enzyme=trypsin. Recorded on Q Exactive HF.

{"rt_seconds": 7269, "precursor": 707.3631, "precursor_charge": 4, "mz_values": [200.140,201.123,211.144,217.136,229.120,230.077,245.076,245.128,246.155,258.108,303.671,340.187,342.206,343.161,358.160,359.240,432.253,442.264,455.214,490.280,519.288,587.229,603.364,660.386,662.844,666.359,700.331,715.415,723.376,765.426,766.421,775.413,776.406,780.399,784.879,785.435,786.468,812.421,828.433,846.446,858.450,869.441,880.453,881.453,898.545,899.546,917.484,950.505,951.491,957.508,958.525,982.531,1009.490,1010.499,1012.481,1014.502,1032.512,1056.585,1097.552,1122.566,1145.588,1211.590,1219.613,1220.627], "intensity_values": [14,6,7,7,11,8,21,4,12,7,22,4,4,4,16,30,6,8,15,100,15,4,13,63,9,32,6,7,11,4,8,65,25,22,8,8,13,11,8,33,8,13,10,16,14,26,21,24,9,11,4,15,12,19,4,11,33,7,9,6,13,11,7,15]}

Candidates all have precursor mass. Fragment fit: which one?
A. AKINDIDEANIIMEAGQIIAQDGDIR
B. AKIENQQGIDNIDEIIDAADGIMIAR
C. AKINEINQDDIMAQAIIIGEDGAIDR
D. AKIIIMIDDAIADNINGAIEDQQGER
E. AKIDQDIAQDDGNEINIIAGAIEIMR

The answer is B.

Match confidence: high, 99%
Explained peaks: 490.280 is y4+, 775.413 is y7+, 660.386 is y6+, 1032.512 is y10+, 846.446 is y8+, 666.359 is b6-H2O+, 359.240 is y3+, 917.484 is y9+, 245.076 is DE internal, 358.160 is IDE internal, 982.531 is b9+, 200.140 is b2+, 869.441 is b8+, 603.364 is y5+, 1145.588 is y11+, 246.155 is y2+, 1211.590 is b11+, 1014.502 is y10-H2O+, 812.421 is b7+, 662.844 is b12++, 1097.552 is b10+, 828.433 is y8-H2O+, 230.077 is DN internal, 442.264 is b4+, 784.879 is b14++, 258.108 is DAA internal, 343.161 is IDN internal